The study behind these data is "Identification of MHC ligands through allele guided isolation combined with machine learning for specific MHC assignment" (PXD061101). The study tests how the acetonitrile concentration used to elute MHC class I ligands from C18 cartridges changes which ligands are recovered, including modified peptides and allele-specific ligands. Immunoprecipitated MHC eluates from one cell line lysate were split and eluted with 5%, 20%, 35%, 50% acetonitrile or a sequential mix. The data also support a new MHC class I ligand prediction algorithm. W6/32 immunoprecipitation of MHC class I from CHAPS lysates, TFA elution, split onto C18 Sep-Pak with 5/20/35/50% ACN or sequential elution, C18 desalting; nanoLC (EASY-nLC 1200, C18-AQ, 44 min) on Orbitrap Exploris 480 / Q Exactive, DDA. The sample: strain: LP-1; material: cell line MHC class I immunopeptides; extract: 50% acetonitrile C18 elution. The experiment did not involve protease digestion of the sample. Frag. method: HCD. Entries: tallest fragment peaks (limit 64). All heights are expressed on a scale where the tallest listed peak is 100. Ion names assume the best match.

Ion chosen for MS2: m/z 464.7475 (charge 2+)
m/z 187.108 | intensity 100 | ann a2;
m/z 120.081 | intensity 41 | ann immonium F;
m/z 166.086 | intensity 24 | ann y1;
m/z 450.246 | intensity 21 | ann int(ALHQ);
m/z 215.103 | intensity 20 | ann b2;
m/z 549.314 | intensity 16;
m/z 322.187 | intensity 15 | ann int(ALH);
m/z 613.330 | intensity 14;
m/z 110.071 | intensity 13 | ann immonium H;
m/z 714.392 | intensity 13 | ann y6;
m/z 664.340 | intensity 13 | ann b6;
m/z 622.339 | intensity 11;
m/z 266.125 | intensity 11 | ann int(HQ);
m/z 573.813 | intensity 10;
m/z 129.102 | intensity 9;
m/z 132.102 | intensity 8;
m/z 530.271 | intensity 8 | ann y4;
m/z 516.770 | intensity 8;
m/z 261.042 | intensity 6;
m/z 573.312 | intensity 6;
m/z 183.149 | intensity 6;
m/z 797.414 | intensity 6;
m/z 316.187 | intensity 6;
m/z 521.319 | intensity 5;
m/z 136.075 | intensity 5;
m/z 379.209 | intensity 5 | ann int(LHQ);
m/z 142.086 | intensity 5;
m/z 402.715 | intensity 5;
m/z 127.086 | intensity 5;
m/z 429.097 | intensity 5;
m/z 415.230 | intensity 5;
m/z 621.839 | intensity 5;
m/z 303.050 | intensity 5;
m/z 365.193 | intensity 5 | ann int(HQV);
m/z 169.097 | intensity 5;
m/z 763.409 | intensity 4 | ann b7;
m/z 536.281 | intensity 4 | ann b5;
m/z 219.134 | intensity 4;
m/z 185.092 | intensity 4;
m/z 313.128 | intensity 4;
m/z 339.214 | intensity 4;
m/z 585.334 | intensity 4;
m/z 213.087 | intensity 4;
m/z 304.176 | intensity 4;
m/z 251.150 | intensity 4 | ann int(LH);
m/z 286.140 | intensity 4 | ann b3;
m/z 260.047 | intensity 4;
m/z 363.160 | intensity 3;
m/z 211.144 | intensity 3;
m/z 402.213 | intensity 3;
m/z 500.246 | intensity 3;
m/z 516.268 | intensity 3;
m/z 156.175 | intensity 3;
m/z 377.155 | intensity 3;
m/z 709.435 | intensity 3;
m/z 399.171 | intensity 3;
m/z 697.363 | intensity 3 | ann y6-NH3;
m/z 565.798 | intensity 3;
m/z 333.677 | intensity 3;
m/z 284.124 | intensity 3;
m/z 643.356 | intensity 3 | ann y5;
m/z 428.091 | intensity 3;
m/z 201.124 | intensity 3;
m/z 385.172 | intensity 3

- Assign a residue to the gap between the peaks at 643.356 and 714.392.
  Spacing 71.036 -> alanine (A), residue mass 71.037.

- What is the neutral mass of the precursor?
  The expression (m/z − 1.00728) × 2 evaluates to 927.480 Da.

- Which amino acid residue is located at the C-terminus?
  Phenylalanine (F)

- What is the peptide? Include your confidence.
  1. DVALHQVF (0.99)